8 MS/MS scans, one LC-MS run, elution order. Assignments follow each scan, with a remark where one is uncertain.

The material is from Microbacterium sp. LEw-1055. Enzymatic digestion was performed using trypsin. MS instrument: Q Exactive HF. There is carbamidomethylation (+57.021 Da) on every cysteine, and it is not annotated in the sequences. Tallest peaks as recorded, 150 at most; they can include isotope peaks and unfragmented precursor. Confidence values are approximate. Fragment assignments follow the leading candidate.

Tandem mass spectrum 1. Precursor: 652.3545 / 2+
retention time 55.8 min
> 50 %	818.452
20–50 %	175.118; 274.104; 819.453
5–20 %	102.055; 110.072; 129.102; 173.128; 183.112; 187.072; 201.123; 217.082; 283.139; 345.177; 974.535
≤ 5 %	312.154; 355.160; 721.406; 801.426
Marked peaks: 175.118 is y1; 721.406 is y6; 818.452 is y7; 974.535 is y9; 201.123 is b2; 801.426 is y7-NH3; 183.112 is b2-H2O; 312.154 is b3-H2O; 173.128 is a2; 187.072 is int(EG); 217.082 is int(SE); 274.104 is int(SEG); 283.139 is int(PAN); 102.055 is imm E; 819.453 is y7 iso1
Sequences that fit:
- LSEGVPANYVVR - 90%
Matched intensity: 89% | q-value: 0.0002 | Order not fixed by the main ion series: L1-S2, G4-V5, A7-V11

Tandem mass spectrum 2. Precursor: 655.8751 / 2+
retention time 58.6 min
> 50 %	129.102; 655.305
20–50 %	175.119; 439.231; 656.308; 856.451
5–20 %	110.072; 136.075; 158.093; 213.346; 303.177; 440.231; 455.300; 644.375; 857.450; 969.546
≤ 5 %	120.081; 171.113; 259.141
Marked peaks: 175.119 is y1; 303.177 is y2; 644.375 is y5; 856.451 is y7; 969.546 is y8; 455.300 is b5; 158.093 is y1-NH3; 857.450 is y7 iso1
Sequences that fit:
- GGVKLPDLVEQR - 90%
Matched intensity: 24% | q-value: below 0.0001 | Order not fixed by the main ion series: G1-K4, P6-D7, L8-E10

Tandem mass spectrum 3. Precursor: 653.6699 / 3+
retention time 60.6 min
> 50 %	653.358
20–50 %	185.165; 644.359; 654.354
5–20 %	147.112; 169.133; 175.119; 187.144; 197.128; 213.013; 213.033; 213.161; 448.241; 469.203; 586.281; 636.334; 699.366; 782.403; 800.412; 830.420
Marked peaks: 147.112 is y1; 448.241 is y4; 644.359 is y6; 830.420 is y8; 586.281 is b6; 699.366 is b7; 800.412 is b8; 469.203 is b5-H2O; 782.403 is b8-H2O; 169.133 is int(PV-CO); 185.165 is int(VL-CO); 197.128 is int(PV); 213.161 is int(VL)
Sequences that fit:
- DGDKAVLTLSEGEPVTAEK - 90%
Matched intensity: 49% | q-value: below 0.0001 | Order not fixed by the main ion series: D1-V6, L9-E11, G12-E13, P14-V15, T16-E18

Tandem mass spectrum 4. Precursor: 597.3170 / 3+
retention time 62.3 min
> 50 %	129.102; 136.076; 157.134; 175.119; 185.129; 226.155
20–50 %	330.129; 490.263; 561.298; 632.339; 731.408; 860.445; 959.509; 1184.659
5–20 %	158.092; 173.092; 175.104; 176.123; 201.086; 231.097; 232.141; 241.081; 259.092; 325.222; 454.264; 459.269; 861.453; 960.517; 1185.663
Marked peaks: 175.119 is y1; 490.263 is y4; 561.298 is y5; 632.339 is y6; 731.408 is y7; 860.445 is y8; 959.509 is y9; 1184.659 is y11; 185.129 is b2; 158.092 is y1-NH3; 157.134 is a2; 173.092 is int(AE-CO); 201.086 is int(AE); 226.155 is int(PK); 231.097 is int(EE-CO); 241.081 is int(EE-H2O); 259.092 is int(EE); 325.222 is int(PKV); 330.129 is int(AEE); 454.264 is int(PKVE); 136.076 is imm Y; 176.123 is y1 iso1; 861.453 is y8 iso1; 960.517 is y9 iso1; 1185.663 is y11 iso1
Sequences that fit:
- LAEEYPKVEVAASLDR - 99%
Matched intensity: 88% | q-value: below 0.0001 | Order not fixed by the main ion series: L1-A2, E3-Y5, P6-K7, S13-D15

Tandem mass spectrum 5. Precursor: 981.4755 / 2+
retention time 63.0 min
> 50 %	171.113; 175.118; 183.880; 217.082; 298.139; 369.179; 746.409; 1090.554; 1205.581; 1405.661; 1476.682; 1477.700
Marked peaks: 175.118 is y1; 746.409 is y7; 1090.554 is y11; 1205.581 is y12; 1405.661 is y14; 1476.682 is y15; 171.113 is b2; 369.179 is b4-H2O; 217.082 is int(DT)
Sequences that fit:
- VADTVAEADAASDQALASTR - 90%
Matched intensity: 76% | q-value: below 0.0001 | Order not fixed by the main ion series: V1-A2, D3-V5, E7-A8, A10-D13, Q14-T19

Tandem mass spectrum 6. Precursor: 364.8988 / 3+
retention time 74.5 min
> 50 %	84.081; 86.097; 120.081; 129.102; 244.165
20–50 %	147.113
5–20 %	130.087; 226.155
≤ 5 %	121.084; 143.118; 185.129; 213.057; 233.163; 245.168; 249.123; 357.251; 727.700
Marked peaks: 147.113 is y1; 244.165 is y2; 357.251 is y3; 129.102 is y1-H2O; 130.087 is y1-NH3; 226.155 is y2-H2O; 249.123 is int(FT); 84.081 is imm K-NH3; 86.097 is imm L/I; 120.081 is imm F; 121.084 is imm F iso1; 245.168 is y2 iso1
Sequences that fit:
- LKVFTFLPK - 90%
Matched intensity: 96% | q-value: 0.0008 | Order not fixed by the main ion series: L1-F6

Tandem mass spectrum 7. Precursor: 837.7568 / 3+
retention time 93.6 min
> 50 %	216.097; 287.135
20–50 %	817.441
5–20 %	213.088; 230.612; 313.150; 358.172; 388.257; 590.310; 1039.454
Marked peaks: 388.257 is y3; 590.310 is y5; 817.441 is y8; 216.097 is b2; 287.135 is b3; 358.172 is b4; 1039.454 is b11; 213.088 is int(PD)
Sequences that fit:
- TNAAPDPVASDLIGSGVEGGLSDQIK - 90%
Matched intensity: 91% | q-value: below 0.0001 | Order not fixed by the main ion series: T1-N2, P5-D11, L12-E18, G19-L21, S22-D23, Q24-K26

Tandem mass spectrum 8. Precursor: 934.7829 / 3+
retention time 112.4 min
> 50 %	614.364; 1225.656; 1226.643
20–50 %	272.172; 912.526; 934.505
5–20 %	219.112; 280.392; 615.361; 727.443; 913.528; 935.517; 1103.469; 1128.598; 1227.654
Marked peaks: 614.364 is y6; 727.443 is y7; 912.526 is y9; 1128.598 is y11; 1225.656 is y12; 1103.469 is b10; 219.112 is int(FA); 913.528 is y9 iso1
Sequences that fit:
- YTADTGFFAEFAGGAAPSEGQLPASLAR - 60%